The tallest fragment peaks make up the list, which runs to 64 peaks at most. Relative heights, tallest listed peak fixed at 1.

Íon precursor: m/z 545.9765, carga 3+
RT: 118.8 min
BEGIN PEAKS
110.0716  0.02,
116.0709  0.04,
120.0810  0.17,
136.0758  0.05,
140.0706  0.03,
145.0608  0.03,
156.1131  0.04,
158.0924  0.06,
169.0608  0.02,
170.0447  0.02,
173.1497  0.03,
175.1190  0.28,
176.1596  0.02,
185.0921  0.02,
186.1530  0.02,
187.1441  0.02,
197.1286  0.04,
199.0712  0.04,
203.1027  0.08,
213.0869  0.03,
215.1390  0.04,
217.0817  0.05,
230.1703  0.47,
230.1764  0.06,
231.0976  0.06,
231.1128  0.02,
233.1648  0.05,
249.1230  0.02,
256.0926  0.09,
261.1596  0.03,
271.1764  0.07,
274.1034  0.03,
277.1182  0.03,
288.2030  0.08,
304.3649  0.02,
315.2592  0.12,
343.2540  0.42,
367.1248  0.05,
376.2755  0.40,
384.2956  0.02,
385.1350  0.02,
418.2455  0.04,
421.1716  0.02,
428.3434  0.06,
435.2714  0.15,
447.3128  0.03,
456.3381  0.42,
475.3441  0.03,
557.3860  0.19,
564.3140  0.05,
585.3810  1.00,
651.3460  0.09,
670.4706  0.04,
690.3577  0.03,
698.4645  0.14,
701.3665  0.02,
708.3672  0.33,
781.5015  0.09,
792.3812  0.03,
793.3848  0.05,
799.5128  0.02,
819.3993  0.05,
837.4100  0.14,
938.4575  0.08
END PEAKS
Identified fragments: 175.1190 y1 +R, 288.2030 y2 +L, 435.2714 y3 +F, 564.3140 y4 +E, 651.3460 y5 +S, 708.3672 y6 +G, 837.4100 y7 +E, 938.4575 y8 +T, 343.2540 b1 +[TMT6plex]-L, 456.3381 b2 +L, 585.3810 b3 +E, 698.4645 b4 +I, 799.5128 b5 +T, 158.0924 y1-NH3, 271.1764 y2-NH3, 418.2455 y3-NH3, 690.3577 y6-H2O, 819.3993 y7-H2O, 781.5015 b5-H2O, 315.2592 a1, 428.3434 a2, 557.3860 a3, 670.4706 a4, 145.0608 GS internal, 187.1441 IT-CO internal, 197.1286 IT-H2O internal, 199.0712 SE-H2O internal, 203.1027 TE-CO internal, 213.0869 TE-H2O internal, 215.1390 IT internal, 217.0817 SE internal, 231.0976 TE internal, 233.1648 FL-CO internal, 249.1230 EF-CO internal, 256.0926 EGS-H2O internal, 261.1596 FL internal, 274.1034 EGS internal, 277.1182 EF internal, 421.1716 GSEF internal, 120.0810 immonium F, 230.1703 whole tag
Peptide: [TMT6plex]-LLEITEGSEFLR (99%)
Chemical formula: C71[13C]4H123N16[15N]O23; Monoisotopic mass: 1634.9082 Da; Share of listed intensity explained: 83%; Source protein: Iron-sulfur cluster assembly 2 homolog, mitochondrial (ISCA2, Q86U28); Taxon: Homo sapiens; Observed mass: 1634.908 Da

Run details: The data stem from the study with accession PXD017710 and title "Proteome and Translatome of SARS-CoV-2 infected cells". The sample was prepared from Homo sapiens. Protease used: trypsin. These are HCD spectra acquired on Q Exactive HF.